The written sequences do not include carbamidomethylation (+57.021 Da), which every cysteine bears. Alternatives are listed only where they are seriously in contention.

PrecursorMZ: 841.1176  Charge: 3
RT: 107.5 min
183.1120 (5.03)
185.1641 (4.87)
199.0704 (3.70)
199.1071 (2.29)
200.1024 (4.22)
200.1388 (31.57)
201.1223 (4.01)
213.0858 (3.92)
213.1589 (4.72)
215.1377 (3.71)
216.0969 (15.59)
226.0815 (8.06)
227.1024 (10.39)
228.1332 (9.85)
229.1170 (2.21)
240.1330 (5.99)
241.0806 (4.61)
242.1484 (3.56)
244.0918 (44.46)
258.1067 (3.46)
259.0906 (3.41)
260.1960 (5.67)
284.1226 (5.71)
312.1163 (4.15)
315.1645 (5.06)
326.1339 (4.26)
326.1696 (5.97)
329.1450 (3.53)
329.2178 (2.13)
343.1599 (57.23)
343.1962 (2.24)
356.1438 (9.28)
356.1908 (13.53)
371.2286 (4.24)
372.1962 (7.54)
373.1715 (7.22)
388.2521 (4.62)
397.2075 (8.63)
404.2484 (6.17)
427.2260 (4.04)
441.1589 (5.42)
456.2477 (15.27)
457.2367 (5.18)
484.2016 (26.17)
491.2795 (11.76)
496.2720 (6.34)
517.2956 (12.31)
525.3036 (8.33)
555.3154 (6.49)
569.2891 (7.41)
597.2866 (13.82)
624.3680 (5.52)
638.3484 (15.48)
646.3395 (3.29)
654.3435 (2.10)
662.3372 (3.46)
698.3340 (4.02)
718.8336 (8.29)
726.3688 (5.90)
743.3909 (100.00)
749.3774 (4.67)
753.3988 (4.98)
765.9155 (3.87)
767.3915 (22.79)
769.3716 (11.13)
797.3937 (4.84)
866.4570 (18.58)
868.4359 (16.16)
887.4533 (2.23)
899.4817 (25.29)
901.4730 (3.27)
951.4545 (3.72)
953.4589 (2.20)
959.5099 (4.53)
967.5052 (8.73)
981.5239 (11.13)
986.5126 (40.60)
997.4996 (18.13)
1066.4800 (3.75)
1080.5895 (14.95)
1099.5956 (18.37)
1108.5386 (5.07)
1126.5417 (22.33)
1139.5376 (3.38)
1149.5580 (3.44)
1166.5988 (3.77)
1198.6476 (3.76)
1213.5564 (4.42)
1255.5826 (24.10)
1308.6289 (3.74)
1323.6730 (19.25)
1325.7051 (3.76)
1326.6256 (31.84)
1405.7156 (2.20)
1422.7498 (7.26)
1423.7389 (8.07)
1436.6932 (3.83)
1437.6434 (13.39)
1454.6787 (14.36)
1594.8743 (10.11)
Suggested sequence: NEVIVDEKPDLAVLSGVPEEQIK (99%)
Modifications: none
Chemical formula: C111H185N27O39
Calculated mass: 2520.3323 Da
Matched intensity: 54%
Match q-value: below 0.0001
Source protein: NADH dehydrogenase [ubiquinone] iron-sulfur protein 4, mitochondrial (MEDL_4373, A0A8S3Q3B8)
Organism: Mytilus edulis
Residues the ladder does not order: N1-E2, D6-K8, P9-A12, G16-V17, I22-K23
Peaks accounted for: 183.1120 internal LS-H2O, 185.1641 internal VI-CO, 199.1071 internal PE-CO, 201.1223 internal LS, 213.0858 internal PD, 213.1589 internal VI, 216.0969 a2, 226.0815 b2-H2O, 227.1024 internal PE, 229.1170 internal EV, 241.0806 internal EE-H2O, 242.1484 internal QI, 244.0918 b2, 258.1067 internal EQ, 259.0906 internal EE, 260.1960 y2, 315.1645 a3, 326.1339 b3-NH3, 326.1696 internal PDL, 343.1599 b3, 356.1438 internal PEE, 371.2286 y3-NH3, 372.1962 y6(2+), 373.1715 internal DEK, 388.2521 y3, 397.2075 internal PDLA, 456.2477 b4, 484.2016 internal PEEQ, 496.2720 internal PDLAV, 517.2956 y4, 555.3154 b5, 597.2866 internal PEEQI, 646.3395 y5, 662.3372 b12(2+), 726.3688 y6-NH3, 743.3909 y6, 899.4817 y8, 986.5126 y9, 1099.5956 y10, 1323.6730 b12, 1405.7156 b13-NH3, 1422.7498 b13, 1594.8743 y15
Probable co-eluting peptide: NIQAEEMVEFSSGLK (2+), giving 228.1332 b2, 356.1908 b3, 404.2484 y4, 427.2260 b4, 491.2795 y5, 638.3484 y6, 767.3915 y7, 866.4570 y8, 997.4996 y9, 1126.5417 y10, 1255.5826 y11, 1326.6256 y12, 1454.6787 y13

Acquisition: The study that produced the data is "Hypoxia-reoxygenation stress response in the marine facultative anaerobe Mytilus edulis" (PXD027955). The sample was taken from Mytilus edulis. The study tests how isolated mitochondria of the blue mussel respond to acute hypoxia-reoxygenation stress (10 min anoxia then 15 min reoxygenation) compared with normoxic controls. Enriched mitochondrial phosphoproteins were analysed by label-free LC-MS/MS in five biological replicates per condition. Recorded for this sample: material: digestive gland mitochondria; extract: phosphoprotein enrichment; treatment: hypoxia-reoxygenation (10 min anoxia, 15 min reoxygenation). Enzyme: trypsin. Recorded on Q Exactive.